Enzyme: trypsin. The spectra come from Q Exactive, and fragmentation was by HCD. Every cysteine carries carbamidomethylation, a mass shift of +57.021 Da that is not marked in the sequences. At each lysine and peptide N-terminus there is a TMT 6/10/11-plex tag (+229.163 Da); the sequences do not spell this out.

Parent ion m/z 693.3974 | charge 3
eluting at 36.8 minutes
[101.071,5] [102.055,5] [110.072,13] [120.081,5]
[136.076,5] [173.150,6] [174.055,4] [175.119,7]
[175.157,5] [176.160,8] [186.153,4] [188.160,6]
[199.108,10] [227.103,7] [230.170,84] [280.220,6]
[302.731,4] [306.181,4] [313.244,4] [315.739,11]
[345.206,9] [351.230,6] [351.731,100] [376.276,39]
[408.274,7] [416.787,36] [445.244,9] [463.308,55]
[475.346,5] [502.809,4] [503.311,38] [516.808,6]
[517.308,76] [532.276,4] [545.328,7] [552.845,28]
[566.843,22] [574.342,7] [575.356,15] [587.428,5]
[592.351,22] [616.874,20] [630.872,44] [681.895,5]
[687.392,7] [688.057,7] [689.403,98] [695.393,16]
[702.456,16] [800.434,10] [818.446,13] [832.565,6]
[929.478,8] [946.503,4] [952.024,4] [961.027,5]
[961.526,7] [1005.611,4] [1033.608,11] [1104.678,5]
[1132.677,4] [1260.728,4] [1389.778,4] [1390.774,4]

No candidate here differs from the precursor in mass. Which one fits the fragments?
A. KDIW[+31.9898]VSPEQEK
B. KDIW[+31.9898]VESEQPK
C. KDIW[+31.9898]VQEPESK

The answer is C, KDIW[+31.9898]VQEPESK. b and y ion matches: 10 for A, 10 for B and 19 for C.

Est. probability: 90%
Fragment matches: 101.071: imm Q; 102.055: imm E; 199.108: int(EP-CO); 227.103: int(EP); 230.170: intact tag; 345.206: y4 2+; 351.731: b2 2+; 376.276: y1; 408.274: b3 2+; 463.308: y2; 517.308: b4 2+; 566.843: b5 2+; 574.342: y3-H2O; 587.428: b1; 592.351: y3; 630.872: b6 2+; 687.392: parent-H2O 3+; 689.403: y4; 695.393: b7 2+; 702.456: b2; 800.434: y5-H2O; 818.446: y5; 929.478: y6-NH3; 946.503: y6; 1005.611: a4; 1033.608: b4; 1104.678: a5; 1132.677: b5; 1260.728: b6; 1389.778: b7; 1390.774: b7 13C